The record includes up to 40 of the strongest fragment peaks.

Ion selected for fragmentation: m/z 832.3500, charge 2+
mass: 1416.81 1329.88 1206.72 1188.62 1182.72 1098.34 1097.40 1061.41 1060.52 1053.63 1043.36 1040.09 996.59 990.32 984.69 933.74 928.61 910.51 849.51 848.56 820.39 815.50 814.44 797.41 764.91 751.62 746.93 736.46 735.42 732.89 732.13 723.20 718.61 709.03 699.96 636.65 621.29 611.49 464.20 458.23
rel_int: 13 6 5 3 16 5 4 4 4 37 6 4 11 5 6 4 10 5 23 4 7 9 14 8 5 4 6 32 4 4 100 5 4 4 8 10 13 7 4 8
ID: SC[+57.0215]SFEGFIDYSGER[+10.0083] [very strong]
Mods: carbamidomethylation on C2 and a heavy SILAC label on R14
Formula: C65[13C]6H100N14[15N]4O26S
Calculated monoisotopic mass: 1662.6860 Da
Precursor mass error: -0.3 ppm
Cleavages seen: 9 of 13
Source protein: Rhamnogalacturonase A/B/Epimerase-like pectate lyase domain-containing protein (NWMN_1855, A0A0H3KHK9)
Residues: 149-162
Precursor neutral mass: 1662.685 Da
Order not fixed by the main ion series: S1-C2, S11-R14
What each peak is: 458.23 [y4], 621.29 [y5], 736.46 [y6], 849.51 [y7], 996.59 [y8], 1053.63 [y9], 1182.72 [y10], 1329.88 [y11], 1416.81 [y12], 709.03 [y12 2+], 611.49 [b5], 928.61 [b8], 1043.36 [b9], 1206.72 [b10], 464.20 [b4-H2O], 797.41 [b7-H2O], 910.51 [b8-H2O], 1188.62 [b10-H2O]

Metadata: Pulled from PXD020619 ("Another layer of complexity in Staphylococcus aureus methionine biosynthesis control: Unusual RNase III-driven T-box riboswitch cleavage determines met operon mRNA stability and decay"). The sample is from Staphylococcus aureus subsp. aureus str. Newman. Proteins were cut into peptides with trypsin. The spectra were recorded with CID fragmentation. Fragments were measured at unit resolution, so match them within 0.5 m/z.